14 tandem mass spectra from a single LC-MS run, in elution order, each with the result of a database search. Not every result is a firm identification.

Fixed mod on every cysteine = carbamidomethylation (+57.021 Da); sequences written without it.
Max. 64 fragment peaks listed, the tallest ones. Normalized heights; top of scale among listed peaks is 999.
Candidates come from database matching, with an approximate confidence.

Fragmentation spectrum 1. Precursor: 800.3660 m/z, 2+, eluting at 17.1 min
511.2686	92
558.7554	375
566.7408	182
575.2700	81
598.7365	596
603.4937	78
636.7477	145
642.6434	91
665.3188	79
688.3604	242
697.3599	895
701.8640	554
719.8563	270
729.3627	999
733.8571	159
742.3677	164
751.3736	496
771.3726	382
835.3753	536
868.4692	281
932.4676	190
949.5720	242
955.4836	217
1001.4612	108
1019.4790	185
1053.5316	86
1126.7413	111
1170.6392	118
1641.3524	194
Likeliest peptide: TSPSKS[Phospho]PFLHSGM[Oxidation]K (very low, 30%); TS[Phospho]PSKSPFLHSGM[Oxidation]K (very low, 15%); TSPS[Phospho]KSPFLHSGM[Oxidation]K (very low, 10%); T[Phospho]SPSKSPFLHSGM[Oxidation]K (very low, 10%)
Too few site-determining ions to place the modification firmly.
Observed mass: 1598.717 Da
Peaks accounted for for the first candidate: parent-H3PO4(2+) at 751.3736; y(8)-CH4SO at 868.4692; y(8) at 932.4676; y(5) at 575.2700

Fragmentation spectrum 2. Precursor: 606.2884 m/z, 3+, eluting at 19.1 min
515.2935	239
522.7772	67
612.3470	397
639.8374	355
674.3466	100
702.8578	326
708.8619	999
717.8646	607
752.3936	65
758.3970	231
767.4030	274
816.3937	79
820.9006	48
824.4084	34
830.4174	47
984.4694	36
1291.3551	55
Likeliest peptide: ANVSS[Phospho]PHREFPPATAR (high, 98%)
Calculated mass: 1815.8417 Da
Intensity explained: 54%
Observed mass: 1815.843 Da
Peaks accounted for: y(13)-H3PO4(2+) at 717.8646; y(6) at 612.3470; y(11)(2+) at 639.8374; y(14)-H3PO4(2+) at 767.4030; y(5) at 515.2935; y(12)-H3PO4(2+) at 674.3466; y(14)(2+) at 816.3937; y(9)(2+) at 522.7772

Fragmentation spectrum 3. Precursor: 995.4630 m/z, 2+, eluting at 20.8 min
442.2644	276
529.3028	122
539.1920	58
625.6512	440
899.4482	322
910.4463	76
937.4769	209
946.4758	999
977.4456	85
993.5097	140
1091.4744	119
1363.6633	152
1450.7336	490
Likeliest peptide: RS[Phospho]SQPSPTAVPASDSPPTK (very low, 25%); RSS[Phospho]QPSPTAVPASDSPPTK (very low, 20%); RSSQPS[Phospho]PTAVPASDSPPTK (very low, 15%)
Too few site-determining ions to place the modification firmly.
Observed mass: 1988.911 Da
Peaks accounted for for the first candidate: parent-H3PO4(2+) at 946.4758; y(9) at 899.4482; y(4) at 442.2644; b(14)-H3PO4 at 1363.6633; b(10)-H3PO4 at 993.5097; y(5) at 529.3028; b(10) at 1091.4744; b(4) at 539.1920

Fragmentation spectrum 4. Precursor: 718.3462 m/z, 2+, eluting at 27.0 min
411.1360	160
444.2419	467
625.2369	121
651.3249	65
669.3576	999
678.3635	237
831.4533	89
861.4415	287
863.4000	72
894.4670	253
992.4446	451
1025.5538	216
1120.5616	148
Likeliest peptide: SRS[Phospho]PLELEPEAK (medium, 80%); S[Phospho]RSPLELEPEAK (very low, 10%)
Too few site-determining ions to place the modification firmly.
Observed mass: 1434.678 Da
Peaks accounted for for the first candidate: parent-H3PO4(2+) at 669.3576; y(4) at 444.2419; b(8) at 992.4446; b(8)-H3PO4 at 894.4670; y(9) at 1025.5538; b(3) at 411.1360; b(10)-H3PO4 at 1120.5616; b(7) at 863.4000

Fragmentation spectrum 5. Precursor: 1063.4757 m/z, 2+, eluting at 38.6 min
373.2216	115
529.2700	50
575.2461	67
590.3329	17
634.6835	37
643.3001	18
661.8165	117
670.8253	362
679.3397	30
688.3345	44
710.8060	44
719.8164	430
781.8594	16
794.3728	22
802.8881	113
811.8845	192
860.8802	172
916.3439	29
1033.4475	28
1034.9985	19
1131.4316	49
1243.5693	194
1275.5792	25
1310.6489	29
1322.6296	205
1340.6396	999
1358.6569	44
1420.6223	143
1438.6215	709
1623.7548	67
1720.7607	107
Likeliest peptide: EYIPGQPPLSQSSDSS[Phospho]PTR (medium, 65%); EYIPGQPPLSQSSDS[Phospho]SPTR (very low, 15%)
Too few site-determining ions to place the modification firmly.
Observed mass: 2124.937 Da
Peaks accounted for for the first candidate: y(13)-H3PO4 at 1340.6396; y(13) at 1438.6215; y(13)(2+) at 719.8164; y(13)-H3PO4(2+) at 670.8253; y(16)-H3PO4(2+) at 811.8845; y(16)(2+) at 860.8802; y(13)-H2O at 1420.6223; y(3) at 373.2216; y(16) at 1720.7607; y(5)-H3PO4 at 529.2700; y(10) at 1131.4316; b(6) at 688.3345; y(13)-H2O(2+) at 710.8060; y(8) at 916.3439; y(10)-H3PO4 at 1033.4475; internal-PGQPPL at 590.3329

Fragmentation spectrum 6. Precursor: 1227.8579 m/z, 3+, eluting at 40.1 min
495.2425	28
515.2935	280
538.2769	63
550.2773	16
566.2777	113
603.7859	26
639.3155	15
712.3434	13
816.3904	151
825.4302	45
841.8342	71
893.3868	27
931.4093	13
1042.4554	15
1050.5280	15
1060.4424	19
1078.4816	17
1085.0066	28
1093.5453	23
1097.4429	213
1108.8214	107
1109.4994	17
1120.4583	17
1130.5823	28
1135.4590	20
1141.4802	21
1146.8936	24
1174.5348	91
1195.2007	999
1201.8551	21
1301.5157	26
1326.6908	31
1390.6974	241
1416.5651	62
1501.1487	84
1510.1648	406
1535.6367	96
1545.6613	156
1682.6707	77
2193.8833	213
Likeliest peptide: M[Oxidation]LPHAPGVQMQAIPEDAVHEDS[Phospho]GDEDGEDPDKR (medium, 80%); MLPHAPGVQM[Oxidation]QAIPEDAVHEDS[Phospho]GDEDGEDPDKR (very low, 5%)
Too few site-determining ions to place the modification firmly.
Observed mass: 3680.552 Da
Peaks accounted for for the first candidate: parent-H3PO4(3+) at 1195.2007; y(4) at 515.2935; b(13) at 1390.6974; y(20)-H3PO4 at 2193.8833; y(20)-H3PO4(2+) at 1097.4429; y(7) at 816.3904; b(5) at 566.2777; y(15)-H3PO4 at 1682.6707; y(15)-H3PO4(2+) at 841.8342; a(5) at 538.2769; y(13)-H3PO4 at 1416.5651; b(13)-CH4SO at 1326.6908; b(4) at 495.2425; y(12)-H3PO4 at 1301.5157; b(11)(2+) at 603.7859; y(9) at 1060.4424; b(12)(2+) at 639.3155; y(9)-H2O at 1042.4554; y(8) at 931.4093

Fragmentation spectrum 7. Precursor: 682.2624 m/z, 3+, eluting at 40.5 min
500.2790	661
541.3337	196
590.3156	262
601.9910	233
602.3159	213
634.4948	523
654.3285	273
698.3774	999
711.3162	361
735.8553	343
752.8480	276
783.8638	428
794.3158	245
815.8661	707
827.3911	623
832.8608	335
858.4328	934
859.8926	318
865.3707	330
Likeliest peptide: MS[Phospho]CFSRPSM[Oxidation]S[Phospho]PTPLDR (very low, 20%); M[Oxidation]S[Phospho]CFSRPSMS[Phospho]PTPLDR (very low, 20%); M[Oxidation]SCFS[Phospho]RPSMS[Phospho]PTPLDR (very low, 10%); M[Oxidation]SCFSRPS[Phospho]MS[Phospho]PTPLDR (very low, 5%)
Too few site-determining ions to place the modification firmly.
Observed mass: 2043.765 Da
Peaks accounted for for the first candidate: y(6) at 698.3774; y(4) at 500.2790; y(12)-H2O(2+) at 711.3162; y(7) at 865.3707

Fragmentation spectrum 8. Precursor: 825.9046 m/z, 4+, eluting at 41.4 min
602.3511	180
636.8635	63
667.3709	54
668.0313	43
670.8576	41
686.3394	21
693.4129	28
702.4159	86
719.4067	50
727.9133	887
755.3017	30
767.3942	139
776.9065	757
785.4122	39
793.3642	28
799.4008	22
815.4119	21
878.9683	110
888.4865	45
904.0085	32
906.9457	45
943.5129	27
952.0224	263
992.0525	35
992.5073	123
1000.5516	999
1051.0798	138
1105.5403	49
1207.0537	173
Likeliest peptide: SKSS[Phospho]PTSPTSCTPPPRPPVLEEWTSAAKPK (very low, 25%); SKSSPTS[Phospho]PTSCTPPPRPPVLEEWTSAAKPK (very low, 15%); S[Phospho]KSSPTSPTSCTPPPRPPVLEEWTSAAKPK (very low, 5%); SKS[Phospho]SPTSPTSCTPPPRPPVLEEWTSAAKPK (very low, 5%)
Too few site-determining ions to place the modification firmly.
Observed mass: 3299.589 Da
Peaks accounted for for the first candidate: y(18)(2+) at 1000.5516; y(17)(2+) at 952.0224; b(22)(2+) at 1207.0537; y(19)(2+) at 1051.0798; y(7) at 702.4159; y(18)(3+) at 667.3709; y(8) at 888.4865; y(12)-H2O(2+) at 670.8576; y(18)-NH3(2+) at 992.0525; b(7) at 755.3017; y(17)-NH3(2+) at 943.5129

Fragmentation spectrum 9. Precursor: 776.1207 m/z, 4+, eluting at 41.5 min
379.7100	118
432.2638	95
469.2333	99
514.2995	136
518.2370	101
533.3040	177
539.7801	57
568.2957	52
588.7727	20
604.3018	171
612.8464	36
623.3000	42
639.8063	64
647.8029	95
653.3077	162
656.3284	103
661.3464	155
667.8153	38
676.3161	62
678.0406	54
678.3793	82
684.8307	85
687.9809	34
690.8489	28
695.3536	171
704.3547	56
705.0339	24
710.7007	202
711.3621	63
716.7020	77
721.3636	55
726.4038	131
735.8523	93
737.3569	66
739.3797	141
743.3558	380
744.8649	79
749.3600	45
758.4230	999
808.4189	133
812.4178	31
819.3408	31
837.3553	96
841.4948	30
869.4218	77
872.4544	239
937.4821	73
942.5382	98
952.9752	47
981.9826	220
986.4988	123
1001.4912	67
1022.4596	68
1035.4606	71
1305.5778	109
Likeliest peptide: S[Phospho]PGSNSKVPEIEVTVEGPNNNNPQTSAVR (low, 45%); SPGSNS[Phospho]KVPEIEVTVEGPNNNNPQTSAVR (very low, 20%); SPGS[Phospho]NSKVPEIEVTVEGPNNNNPQTSAVR (very low, 20%)
Too few site-determining ions to place the modification firmly.
Observed mass: 3100.454 Da
Peaks accounted for for the first candidate: y(7) at 758.4230; y(8) at 872.4544; y(5) at 533.3040; b(12)-H3PO4(2+) at 604.3018; b(8)-H3PO4 at 739.3797; y(9) at 986.4988; y(7)(2+) at 379.7100; b(12) at 1305.5778; y(12)(2+) at 656.3284; internal-PEIE at 469.2333; b(8) at 837.3553; y(12)-NH3(2+) at 647.8029; y(4) at 432.2638; y(13)(2+) at 684.8307; y(13)-NH3(2+) at 676.3161; b(11)-H3PO4(2+) at 539.7801; b(14)-H3PO4(2+) at 704.3547; y(14)(2+) at 749.3600; b(8)-H2O at 819.3408; b(11)(2+) at 588.7727

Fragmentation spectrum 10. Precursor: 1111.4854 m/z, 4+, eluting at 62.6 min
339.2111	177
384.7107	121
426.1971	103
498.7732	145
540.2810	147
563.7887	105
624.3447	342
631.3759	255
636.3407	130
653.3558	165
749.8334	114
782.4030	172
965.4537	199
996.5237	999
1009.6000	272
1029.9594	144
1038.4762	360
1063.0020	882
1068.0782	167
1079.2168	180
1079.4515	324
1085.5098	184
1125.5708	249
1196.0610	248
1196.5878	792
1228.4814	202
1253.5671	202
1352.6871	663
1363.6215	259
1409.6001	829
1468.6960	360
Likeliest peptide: LSNPQIEWQNSTIDS[Phospho]EDGEQFDNM[Oxidation]TDGVAEPMHGSLAGVK (very low, 20%); LSNPQIEWQNS[Phospho]TIDSEDGEQFDNM[Oxidation]TDGVAEPMHGSLAGVK (very low, 20%); LSNPQIEWQNST[Phospho]IDSEDGEQFDNM[Oxidation]TDGVAEPMHGSLAGVK (very low, 10%)
Too few site-determining ions to place the modification firmly.
Observed mass: 4441.912 Da
Peaks accounted for for the first candidate: y(10) at 996.5237; y(12) at 1196.5878; y(14) at 1352.6871; y(7) at 631.3759; y(11) at 1125.5708; b(7) at 782.4030; b(6) at 653.3558; b(5) at 540.2810; y(10)(2+) at 498.7732; b(6)-NH3 at 636.3407

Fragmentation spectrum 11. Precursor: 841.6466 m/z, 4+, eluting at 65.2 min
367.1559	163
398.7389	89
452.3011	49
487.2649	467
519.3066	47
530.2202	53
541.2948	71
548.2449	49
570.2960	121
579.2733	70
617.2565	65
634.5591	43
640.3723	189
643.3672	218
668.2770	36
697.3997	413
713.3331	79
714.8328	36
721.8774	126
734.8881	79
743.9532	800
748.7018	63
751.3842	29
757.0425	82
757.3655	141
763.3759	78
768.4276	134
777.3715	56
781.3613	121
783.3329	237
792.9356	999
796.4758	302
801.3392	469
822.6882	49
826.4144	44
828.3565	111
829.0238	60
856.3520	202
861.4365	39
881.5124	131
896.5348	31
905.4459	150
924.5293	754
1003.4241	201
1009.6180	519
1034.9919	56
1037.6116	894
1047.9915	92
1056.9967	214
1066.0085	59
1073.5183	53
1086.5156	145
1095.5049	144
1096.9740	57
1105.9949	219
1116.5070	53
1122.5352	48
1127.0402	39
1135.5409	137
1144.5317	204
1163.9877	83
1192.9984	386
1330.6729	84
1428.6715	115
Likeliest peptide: RVVLGDGVQLPPGDYSTT[Phospho]PGGTLFSTT[Phospho]PGGTR (low, 45%); RVVLGDGVQLPPGDYS[Phospho]TTPGGTLFSTT[Phospho]PGGTR (very low, 25%); RVVLGDGVQLPPGDYST[Phospho]TPGGTLFSTT[Phospho]PGGTR (very low, 10%); RVVLGDGVQLPPGDY[Phospho]STTPGGTLFSTT[Phospho]PGGTR (very low, 5%)
Too few site-determining ions to place the modification firmly.
Observed mass: 3362.557 Da
Peaks accounted for for the first candidate: b(10) at 1037.6116; b(9) at 924.5293; a(10) at 1009.6180; y(5) at 487.2649; b(7) at 697.3997; b(8) at 796.4758; y(8) at 856.3520; y(9) at 1003.4241; b(6) at 640.3723; y(9)-H3PO4 at 905.4459; y(6)-H3PO4 at 570.2960; y(14) at 1428.6715; b(8)(2+) at 398.7389; y(14)-H3PO4 at 1330.6729; y(22)(2+) at 1163.9877; internal-PPGDYS at 617.2565; y(10) at 1116.5070; b(10)(2+) at 519.3066; y(6) at 668.2770; y(14)(2+) at 714.8328; a(9) at 896.5348

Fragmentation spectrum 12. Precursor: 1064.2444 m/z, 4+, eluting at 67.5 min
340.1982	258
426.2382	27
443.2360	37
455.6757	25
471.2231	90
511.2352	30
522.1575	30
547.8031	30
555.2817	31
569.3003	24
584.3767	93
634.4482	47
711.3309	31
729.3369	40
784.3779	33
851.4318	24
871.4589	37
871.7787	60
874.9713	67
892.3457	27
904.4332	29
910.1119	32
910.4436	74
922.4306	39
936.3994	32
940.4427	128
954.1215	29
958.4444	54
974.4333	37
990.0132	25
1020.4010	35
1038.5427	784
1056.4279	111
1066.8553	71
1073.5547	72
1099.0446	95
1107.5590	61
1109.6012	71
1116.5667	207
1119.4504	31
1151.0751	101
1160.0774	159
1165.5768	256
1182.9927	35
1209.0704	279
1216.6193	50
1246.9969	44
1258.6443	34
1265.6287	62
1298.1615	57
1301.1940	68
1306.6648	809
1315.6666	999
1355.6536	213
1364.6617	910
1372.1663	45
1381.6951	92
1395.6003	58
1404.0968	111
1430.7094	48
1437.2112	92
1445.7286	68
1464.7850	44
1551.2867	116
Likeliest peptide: SSS[Phospho]PTSSLTQPIEMPTLSSS[Phospho]PTEERPTVGPGQQDNPLLK (low, 40%); SS[Phospho]SPTSSLTQPIEMPTLSSS[Phospho]PTEERPTVGPGQQDNPLLK (very low, 10%); S[Phospho]SSPTSSLTQPIEMPTLSSS[Phospho]PTEERPTVGPGQQDNPLLK (very low, 5%); SSS[Phospho]PTSSLTQPIEMPTLSS[Phospho]SPTEERPTVGPGQQDNPLLK (very low, 5%)
Too few site-determining ions to place the modification firmly.
Observed mass: 4252.948 Da
Peaks accounted for for the first candidate: y(25)-H3PO4(2+) at 1315.6666; y(25)(2+) at 1364.6617; y(19)(2+) at 1038.5427; y(22)(2+) at 1209.0704; y(21)(2+) at 1165.5768; y(25)-H2O(2+) at 1355.6536; y(21)-H3PO4(2+) at 1116.5667; y(22)-H3PO4(2+) at 1160.0774; b(10) at 1056.4279; y(5) at 584.3767; y(25)(3+) isotope at 910.4436; y(10) at 1109.6012; y(29)(3+) at 1066.8553; y(27)-H3PO4(2+) at 1445.7286; y(16)(2+) at 874.9713; y(23)(2+) at 1265.6287; b(13) at 1395.6003; b(10)-H3PO4 at 958.4444; y(23)-H3PO4(2+) at 1216.6193; b(8)-H3PO4 at 729.3369; internal-MPTL at 443.2360; y(25)(3+) at 910.1119; b(5)-H2O at 522.1575; y(18)(2+) at 990.0132

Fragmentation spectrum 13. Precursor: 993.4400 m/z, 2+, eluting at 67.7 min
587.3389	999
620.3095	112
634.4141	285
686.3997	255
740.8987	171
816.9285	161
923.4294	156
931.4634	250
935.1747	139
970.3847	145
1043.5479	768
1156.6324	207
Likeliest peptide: GSMSDS[Phospho]ANILDEVPFPAR (very low, 25%); GSMS[Phospho]DSANILDEVPFPAR (very low, 20%); GS[Phospho]MSDSANILDEVPFPAR (very low, 15%)
Too few site-determining ions to place the modification firmly.
Observed mass: 1984.865 Da
Peaks accounted for for the first candidate: y(5) at 587.3389; y(9) at 1043.5479; y(6) at 686.3997; y(10) at 1156.6324

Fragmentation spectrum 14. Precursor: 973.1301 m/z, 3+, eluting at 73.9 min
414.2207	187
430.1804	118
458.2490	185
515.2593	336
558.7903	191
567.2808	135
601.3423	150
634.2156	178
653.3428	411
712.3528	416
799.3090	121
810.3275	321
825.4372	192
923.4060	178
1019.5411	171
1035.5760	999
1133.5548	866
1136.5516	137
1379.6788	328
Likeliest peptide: LHYTPPLQS[Phospho]PIIDNDPLLGQS[Phospho]PWR (fairly high, 85%)
Calculated mass: 2916.3613 Da
Intensity explained: 80%
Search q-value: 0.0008
Observed mass: 2916.368 Da
Peaks accounted for: y(9)-H3PO4 at 1035.5760; y(9) at 1133.5548; y(6)-H3PO4 at 712.3528; b(4) at 515.2593; y(12)-H3PO4 at 1379.6788; y(6) at 810.3275; y(7)-H3PO4 at 825.4372; b(10)-H3PO4(2+) at 558.7903; b(3) at 414.2207; y(3) at 458.2490; y(7) at 923.4060; b(9)-H3PO4 at 1019.5411; y(9)(2+) at 567.2808

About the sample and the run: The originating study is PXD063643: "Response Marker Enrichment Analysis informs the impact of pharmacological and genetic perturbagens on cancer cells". Organism of origin: Homo sapiens. Recorded for this sample: strain: HL-60; material: acute myeloid leukaemia cell line cells; health: acute myeloid leukaemia; extract: phosphopeptide enrichment (TiO2). Enzyme used for proteolysis: trypsin. MS used: Q Exactive.